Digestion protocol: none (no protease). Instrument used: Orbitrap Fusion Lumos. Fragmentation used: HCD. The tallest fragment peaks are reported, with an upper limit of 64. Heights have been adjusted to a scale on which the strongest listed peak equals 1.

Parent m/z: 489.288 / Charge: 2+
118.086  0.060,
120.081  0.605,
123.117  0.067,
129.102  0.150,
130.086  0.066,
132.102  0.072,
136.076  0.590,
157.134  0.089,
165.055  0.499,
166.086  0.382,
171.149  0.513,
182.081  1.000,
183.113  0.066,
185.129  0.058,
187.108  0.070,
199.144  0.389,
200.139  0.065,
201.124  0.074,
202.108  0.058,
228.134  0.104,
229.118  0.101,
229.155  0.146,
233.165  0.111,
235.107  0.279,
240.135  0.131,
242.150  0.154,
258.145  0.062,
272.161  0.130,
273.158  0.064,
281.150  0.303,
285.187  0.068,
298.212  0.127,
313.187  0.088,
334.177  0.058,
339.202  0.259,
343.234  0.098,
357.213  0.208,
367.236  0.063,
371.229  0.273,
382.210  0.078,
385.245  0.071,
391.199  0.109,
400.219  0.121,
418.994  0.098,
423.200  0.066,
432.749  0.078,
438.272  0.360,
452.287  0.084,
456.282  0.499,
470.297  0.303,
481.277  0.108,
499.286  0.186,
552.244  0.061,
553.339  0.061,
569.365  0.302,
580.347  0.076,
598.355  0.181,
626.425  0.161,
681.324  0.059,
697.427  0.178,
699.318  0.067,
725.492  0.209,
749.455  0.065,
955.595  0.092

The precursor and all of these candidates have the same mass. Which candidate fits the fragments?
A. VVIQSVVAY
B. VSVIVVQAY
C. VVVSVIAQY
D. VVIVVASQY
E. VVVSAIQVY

Pick E, VVVSAIQVY. Count of matched b and y ions: 2 for A, 2 for B, 4 for C, 2 for D and 8 for E.

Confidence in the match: 99%
Peak identities:
- immonium Y, 136.076
- a2, 171.149
- y1, 182.081
- b2, 199.144
- int VSA-H2O, 240.135
- int VSA, 258.145
- int SAI, 272.161
- y2, 281.150
- b3, 298.212
- int AIQ, 313.187
- int VVSA, 357.213
- b4-H2O, 367.236
- int VSAI, 371.229
- b4, 385.245
- y3-H2O, 391.199
- int SAIQ, 400.219
- b5-H2O, 438.272
- b5, 456.282
- b6, 569.365
- b7, 697.427